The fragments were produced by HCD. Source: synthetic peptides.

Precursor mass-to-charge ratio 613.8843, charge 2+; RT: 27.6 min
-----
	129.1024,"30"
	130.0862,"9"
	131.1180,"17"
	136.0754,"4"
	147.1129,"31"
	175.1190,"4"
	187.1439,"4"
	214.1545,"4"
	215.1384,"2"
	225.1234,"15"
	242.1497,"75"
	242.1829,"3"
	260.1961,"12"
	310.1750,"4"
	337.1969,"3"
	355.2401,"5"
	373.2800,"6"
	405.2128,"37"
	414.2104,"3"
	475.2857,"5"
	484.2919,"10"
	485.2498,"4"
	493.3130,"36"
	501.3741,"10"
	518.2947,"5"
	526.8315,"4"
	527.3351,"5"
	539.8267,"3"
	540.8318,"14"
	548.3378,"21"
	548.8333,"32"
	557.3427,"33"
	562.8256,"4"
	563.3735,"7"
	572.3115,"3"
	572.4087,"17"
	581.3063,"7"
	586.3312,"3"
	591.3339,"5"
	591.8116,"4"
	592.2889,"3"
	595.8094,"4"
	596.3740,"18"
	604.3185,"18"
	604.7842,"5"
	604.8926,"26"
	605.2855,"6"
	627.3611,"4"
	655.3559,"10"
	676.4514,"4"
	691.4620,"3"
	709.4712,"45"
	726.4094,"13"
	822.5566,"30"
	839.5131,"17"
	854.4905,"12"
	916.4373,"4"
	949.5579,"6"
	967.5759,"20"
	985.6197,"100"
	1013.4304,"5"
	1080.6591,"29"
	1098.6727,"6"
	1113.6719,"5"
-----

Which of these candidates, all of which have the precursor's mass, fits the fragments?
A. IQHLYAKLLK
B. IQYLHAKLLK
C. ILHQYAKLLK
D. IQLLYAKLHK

Choice B (IQYLHAKLLK).

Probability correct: 0.99
Identified fragments: 129.1024 [y1-H2O], 130.0862 [y1-NH3], 136.0754 [imm(Y)], 147.1129 [y1], 214.1545 [a2], 225.1234 [b2-NH3], 242.1497 [b2], 260.1961 [y2], 337.1969 [int. HAK], 355.2401 [y6++], 373.2800 [y3], 405.2128 [b3], 414.2104 [int. YLH], 475.2857 [b8-H2O++], 484.2919 [b8++], 485.2498 [int. YLHA], 493.3130 [y8++], 501.3741 [y4], 518.2947 [b4], 540.8318 [b9++], 548.8333 [y9-NH3++], 557.3427 [y9++], 572.4087 [y5], 627.3611 [a5], 655.3559 [b5], 709.4712 [y6], 822.5566 [y7], 854.4905 [b7], 949.5579 [b8-H2O], 967.5759 [b8], 985.6197 [y8], 1080.6591 [b9], 1113.6719 [y9]